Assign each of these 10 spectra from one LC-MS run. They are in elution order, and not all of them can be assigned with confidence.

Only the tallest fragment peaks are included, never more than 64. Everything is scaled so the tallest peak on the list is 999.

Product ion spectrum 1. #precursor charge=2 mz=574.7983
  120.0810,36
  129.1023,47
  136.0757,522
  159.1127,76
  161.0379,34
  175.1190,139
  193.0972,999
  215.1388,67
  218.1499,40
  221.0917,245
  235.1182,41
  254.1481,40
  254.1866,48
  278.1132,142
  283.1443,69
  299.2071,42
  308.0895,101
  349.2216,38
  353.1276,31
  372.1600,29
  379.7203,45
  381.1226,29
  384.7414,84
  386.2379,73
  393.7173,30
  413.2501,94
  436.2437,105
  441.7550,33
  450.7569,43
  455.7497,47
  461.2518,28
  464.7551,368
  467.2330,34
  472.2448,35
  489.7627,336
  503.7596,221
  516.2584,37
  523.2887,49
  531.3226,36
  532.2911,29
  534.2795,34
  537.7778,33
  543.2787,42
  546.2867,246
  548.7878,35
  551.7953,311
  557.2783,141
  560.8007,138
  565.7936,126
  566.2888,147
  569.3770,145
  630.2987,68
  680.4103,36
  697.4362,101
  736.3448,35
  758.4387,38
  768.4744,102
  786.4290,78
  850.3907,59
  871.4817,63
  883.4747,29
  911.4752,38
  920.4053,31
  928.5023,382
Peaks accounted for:
| m/z | ion |
|---|---|
| 566.2888 | parent-NH3^2 |
| 565.7936 | parent-H2O^2 |
| 386.2379 | y4 |
| 215.1388 | a2 |
| 523.2887 | y5 |
| 129.1023 | y1-H2O |
| 218.1499 | y2 |
| 372.1600 | b3-H2O |
First choice: EIM[Oxidation]VHHPAAK
Confidence: unlikely, 25%
Close rivals: none of these, likely, 75%
Neutral mass: 1147.582 Da

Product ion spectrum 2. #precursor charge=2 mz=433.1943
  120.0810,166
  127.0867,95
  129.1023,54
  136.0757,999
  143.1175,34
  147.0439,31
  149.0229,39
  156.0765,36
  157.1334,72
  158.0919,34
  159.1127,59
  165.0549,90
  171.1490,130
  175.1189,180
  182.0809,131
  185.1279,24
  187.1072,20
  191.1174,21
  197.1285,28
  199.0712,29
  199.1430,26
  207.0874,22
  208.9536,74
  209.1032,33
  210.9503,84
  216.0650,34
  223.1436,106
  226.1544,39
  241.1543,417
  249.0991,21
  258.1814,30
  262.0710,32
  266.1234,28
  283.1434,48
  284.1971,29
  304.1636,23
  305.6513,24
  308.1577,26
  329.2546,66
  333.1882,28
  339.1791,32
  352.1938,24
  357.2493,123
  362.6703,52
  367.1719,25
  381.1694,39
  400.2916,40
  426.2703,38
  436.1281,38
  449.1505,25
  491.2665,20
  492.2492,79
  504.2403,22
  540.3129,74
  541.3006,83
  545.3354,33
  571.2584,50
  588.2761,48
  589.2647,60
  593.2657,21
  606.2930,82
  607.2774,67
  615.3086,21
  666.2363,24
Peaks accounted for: none
First choice: not identified
Neutral mass: 864.374 Da

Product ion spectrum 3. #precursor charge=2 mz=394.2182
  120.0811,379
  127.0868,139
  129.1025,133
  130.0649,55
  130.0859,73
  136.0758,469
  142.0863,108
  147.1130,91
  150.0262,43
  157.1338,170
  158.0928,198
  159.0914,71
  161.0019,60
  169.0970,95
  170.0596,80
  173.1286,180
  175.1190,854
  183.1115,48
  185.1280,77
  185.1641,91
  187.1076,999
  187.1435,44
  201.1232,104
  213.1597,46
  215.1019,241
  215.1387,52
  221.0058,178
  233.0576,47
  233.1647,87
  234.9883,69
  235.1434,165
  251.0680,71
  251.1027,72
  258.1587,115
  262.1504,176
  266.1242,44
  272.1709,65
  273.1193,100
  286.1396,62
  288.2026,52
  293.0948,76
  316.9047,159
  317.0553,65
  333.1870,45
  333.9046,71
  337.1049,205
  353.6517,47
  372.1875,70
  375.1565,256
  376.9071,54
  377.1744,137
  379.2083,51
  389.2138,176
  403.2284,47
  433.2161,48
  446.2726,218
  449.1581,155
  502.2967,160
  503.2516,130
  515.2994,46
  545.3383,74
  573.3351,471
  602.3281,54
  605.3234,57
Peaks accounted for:
| m/z | ion |
|---|---|
| 187.1076 | a2 |
| 175.1190 | y1 |
| 573.3351 | y5 |
| 215.1019 | b2 |
| 158.0928 | y1-NH3 |
| 389.2138 | y3 |
| 502.2967 | y4 |
| 273.1193 | y2-NH3 |
| 372.1875 | y3-NH3 |
| 286.1396 | b3 |
First choice: DVAIVDR
Confidence: unlikely, 30%
Close rivals: DVALVDR, unlikely, 30%; none of these, possible, 40%
Neutral mass: 786.422 Da

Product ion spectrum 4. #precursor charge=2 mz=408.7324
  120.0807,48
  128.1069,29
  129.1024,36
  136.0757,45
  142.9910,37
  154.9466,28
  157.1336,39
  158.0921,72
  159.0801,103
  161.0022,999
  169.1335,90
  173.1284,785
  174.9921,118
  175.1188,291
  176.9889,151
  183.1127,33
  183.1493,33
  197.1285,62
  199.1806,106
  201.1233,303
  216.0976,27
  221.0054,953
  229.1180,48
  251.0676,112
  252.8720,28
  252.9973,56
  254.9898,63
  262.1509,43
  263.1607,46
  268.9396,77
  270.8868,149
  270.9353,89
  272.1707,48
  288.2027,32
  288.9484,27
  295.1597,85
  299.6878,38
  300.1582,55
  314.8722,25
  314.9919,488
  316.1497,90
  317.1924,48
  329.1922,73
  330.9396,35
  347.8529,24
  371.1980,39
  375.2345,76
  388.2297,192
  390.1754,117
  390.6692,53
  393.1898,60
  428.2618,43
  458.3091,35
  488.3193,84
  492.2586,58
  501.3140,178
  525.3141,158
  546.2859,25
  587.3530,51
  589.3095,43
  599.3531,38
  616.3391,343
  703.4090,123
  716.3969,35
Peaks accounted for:
| m/z | ion |
|---|---|
| 173.1284 | a2 |
| 616.3391 | y6 |
| 201.1233 | b2 |
| 175.1188 | y1 |
| 388.2297 | y4 |
| 501.3140 | y5 |
| 316.1497 | b3 |
| 158.0921 | y1-NH3 |
| 300.1582 | y6-NH3^2 |
| 317.1924 | y3 |
| 183.1127 | b2-H2O |
First choice: SLDIAAAR
Confidence: likely, 80%
Close rivals: none of these, unlikely, 20%
Neutral mass: 815.450 Da

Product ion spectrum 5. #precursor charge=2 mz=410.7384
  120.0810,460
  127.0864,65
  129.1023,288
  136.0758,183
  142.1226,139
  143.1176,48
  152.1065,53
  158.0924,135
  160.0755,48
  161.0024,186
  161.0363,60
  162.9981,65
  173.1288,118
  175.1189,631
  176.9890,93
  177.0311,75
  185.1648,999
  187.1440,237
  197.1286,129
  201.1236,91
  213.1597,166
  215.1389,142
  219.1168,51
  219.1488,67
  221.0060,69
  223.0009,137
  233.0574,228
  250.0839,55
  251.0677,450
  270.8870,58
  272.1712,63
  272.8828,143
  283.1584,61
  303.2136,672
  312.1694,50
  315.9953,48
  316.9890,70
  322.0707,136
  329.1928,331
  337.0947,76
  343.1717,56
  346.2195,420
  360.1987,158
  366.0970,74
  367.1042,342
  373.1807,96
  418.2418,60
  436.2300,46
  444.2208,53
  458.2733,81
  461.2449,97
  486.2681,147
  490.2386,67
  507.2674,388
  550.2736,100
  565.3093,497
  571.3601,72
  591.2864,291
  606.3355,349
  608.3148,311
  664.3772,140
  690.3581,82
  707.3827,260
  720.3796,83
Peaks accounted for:
| m/z | ion |
|---|---|
| 175.1189 | y1 |
| 120.0810 | imm. F |
| 507.2674 | y4 |
| 606.3355 | y5 |
| 707.3827 | y6 |
| 187.1440 | a2 |
| 360.1987 | y3 |
| 215.1389 | b2 |
| 158.0924 | y1-NH3 |
| 197.1286 | b2-H2O |
| 690.3581 | y6-NH3 |
| 490.2386 | y4-NH3 |
| 343.1717 | y3-NH3 |
First choice: LTVFGQR
Confidence: probable, 95%
Close rivals: none
Calculated monoisotopic mass: 819.4603 Da
Mass error: +2.4 ppm
Intensity explained: 27%
Bond coverage: 5 of 6
Neutral mass: 819.462 Da

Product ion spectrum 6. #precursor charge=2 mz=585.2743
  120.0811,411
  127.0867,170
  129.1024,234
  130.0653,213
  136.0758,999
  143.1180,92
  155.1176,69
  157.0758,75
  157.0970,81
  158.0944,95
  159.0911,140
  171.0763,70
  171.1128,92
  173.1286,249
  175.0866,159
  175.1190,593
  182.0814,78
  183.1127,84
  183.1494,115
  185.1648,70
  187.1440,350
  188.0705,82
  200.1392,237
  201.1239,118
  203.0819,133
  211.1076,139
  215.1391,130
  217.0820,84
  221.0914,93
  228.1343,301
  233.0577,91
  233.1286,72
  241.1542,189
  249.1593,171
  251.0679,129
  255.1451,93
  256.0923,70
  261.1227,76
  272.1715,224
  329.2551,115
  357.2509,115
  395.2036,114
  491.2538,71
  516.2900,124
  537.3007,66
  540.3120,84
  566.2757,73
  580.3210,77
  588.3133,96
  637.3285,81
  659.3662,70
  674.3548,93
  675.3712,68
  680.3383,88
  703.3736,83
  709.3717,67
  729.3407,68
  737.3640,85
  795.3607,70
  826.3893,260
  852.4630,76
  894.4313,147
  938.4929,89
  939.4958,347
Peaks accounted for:
| m/z | ion |
|---|---|
| 136.0758 | imm. Y |
| 175.1190 | y1 |
| 826.3893 | y6 |
| 272.1715 | y2 |
| 158.0944 | y1-NH3 |
| 255.1451 | y2-NH3 |
| 566.2757 | y4 |
| 256.0923 | b3-NH3 |
| 729.3407 | y5 |
First choice: TNGAPYYMPR
Confidence: likely, 80%
Close rivals: none of these, unlikely, 20%
Neutral mass: 1168.534 Da

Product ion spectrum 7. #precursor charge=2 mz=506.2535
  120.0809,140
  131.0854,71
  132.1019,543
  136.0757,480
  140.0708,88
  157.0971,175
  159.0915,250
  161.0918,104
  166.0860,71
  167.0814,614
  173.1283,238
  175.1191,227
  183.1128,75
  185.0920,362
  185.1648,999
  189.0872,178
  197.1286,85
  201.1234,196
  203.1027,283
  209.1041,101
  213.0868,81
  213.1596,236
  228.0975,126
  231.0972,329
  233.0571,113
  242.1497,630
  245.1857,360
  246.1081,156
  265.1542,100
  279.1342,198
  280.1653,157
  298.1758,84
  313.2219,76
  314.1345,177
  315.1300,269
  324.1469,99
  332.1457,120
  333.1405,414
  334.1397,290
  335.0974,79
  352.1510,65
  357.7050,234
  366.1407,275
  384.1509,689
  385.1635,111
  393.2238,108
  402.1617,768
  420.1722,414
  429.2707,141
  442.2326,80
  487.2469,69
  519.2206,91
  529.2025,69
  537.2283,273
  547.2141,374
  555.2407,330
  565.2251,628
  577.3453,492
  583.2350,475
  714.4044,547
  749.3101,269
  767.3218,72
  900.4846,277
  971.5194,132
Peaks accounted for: none
First choice: not identified
Neutral mass: 1010.492 Da
Part of the spectrum fits: IVTETAWHALFAR, charge 3, m/z 505.61; its peaks: y1 175.1191, b2 213.1596, y3 393.2238, y5 577.3453, y6 714.4044, y7 900.4846, y8 971.5194

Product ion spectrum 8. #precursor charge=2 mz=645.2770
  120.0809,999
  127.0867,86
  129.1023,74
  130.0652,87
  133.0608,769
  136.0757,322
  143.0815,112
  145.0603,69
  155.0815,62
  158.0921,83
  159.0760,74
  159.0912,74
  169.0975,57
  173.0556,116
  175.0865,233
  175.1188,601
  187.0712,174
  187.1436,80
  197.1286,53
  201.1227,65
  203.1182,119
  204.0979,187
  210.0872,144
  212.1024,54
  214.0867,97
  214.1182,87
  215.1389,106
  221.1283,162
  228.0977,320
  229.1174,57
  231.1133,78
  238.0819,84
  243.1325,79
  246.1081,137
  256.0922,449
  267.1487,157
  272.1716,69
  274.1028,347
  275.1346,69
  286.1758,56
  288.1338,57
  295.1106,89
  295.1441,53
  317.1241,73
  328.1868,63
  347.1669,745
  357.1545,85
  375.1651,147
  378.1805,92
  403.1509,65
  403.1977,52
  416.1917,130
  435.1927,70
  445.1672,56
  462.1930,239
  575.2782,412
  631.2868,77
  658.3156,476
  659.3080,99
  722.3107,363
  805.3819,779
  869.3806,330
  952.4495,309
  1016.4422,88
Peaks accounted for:
| m/z | ion |
|---|---|
| 120.0809 | imm. F |
| 805.3819 | y7-CH4SO |
| 347.1669 | y3 |
| 175.1188 | y1 |
| 658.3156 | y6-CH4SO |
| 256.0922 | b3-H2O |
| 575.2782 | y5 |
| 722.3107 | y6 |
| 274.1028 | b3 |
| 869.3806 | y7 |
| 952.4495 | y8-CH4SO |
| 462.1930 | y4 |
| 267.1487 | int. FF-CO |
| 246.1081 | a3 |
| 173.0556 | b2 |
| 295.1106 | int. FM[Oxidation] |
| 1016.4422 | y8 |
| 158.0921 | y1-NH3 |
| 159.0760 | int. GT |
| 435.1927 | y7^2 |
| 145.0603 | a2 |
| 201.1227 | int. LD-CO |
| 229.1174 | int. LD |
| 445.1672 | y4-NH3 |
| 295.1441 | int. FF |
| 403.1977 | y7-CH4SO^2 |
First choice: DGTFFM[Oxidation]LDGDR
Confidence: confident, 99%
Close rivals: none
Calculated monoisotopic mass: 1288.5394 Da
Mass error: +0.0 ppm
Intensity explained: 60%
Bond coverage: 8 of 10
Neutral mass: 1288.539 Da

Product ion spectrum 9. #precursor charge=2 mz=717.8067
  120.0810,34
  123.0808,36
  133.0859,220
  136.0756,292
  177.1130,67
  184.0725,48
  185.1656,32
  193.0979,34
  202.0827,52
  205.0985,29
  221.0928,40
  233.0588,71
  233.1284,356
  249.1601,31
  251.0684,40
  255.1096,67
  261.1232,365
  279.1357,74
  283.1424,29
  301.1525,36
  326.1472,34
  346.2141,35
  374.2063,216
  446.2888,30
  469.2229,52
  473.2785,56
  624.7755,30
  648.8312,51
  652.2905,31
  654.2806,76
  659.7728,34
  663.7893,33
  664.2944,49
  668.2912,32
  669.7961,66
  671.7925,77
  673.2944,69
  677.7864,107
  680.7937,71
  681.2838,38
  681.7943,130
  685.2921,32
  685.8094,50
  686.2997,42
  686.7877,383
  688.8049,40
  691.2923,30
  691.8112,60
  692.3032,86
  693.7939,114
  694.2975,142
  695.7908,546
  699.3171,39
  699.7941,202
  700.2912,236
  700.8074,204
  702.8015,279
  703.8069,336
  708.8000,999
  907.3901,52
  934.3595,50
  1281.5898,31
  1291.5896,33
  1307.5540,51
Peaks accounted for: none
First choice: not identified
Neutral mass: 1433.599 Da

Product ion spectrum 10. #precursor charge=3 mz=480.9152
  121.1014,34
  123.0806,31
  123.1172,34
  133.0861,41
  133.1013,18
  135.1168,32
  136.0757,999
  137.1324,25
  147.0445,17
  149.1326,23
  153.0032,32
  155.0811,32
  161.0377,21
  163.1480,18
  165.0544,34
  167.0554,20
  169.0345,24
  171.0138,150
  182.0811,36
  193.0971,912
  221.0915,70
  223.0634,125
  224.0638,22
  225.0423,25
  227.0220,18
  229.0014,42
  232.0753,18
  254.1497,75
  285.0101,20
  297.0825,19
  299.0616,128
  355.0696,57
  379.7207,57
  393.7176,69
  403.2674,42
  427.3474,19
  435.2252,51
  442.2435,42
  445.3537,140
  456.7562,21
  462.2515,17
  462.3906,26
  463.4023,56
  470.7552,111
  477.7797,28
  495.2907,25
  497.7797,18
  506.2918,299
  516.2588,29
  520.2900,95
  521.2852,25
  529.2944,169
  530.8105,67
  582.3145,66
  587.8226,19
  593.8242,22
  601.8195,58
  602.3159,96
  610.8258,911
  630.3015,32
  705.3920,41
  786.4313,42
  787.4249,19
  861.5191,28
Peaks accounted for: none
First choice: not identified
Neutral mass: 1439.724 Da

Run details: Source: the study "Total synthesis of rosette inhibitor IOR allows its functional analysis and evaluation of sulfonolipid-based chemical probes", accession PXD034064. Photoaffinity probe (7.5 µM) labelling with UV crosslinking, then click chemistry to biotin-TAMRA. Streptavidin enrichment with on-bead trypsin/Lys-C digestion, or in-gel digestion. Nano-LC on a 50 cm C18 column, DDA on Q Exactive Plus/HF. The protease used was trypsin.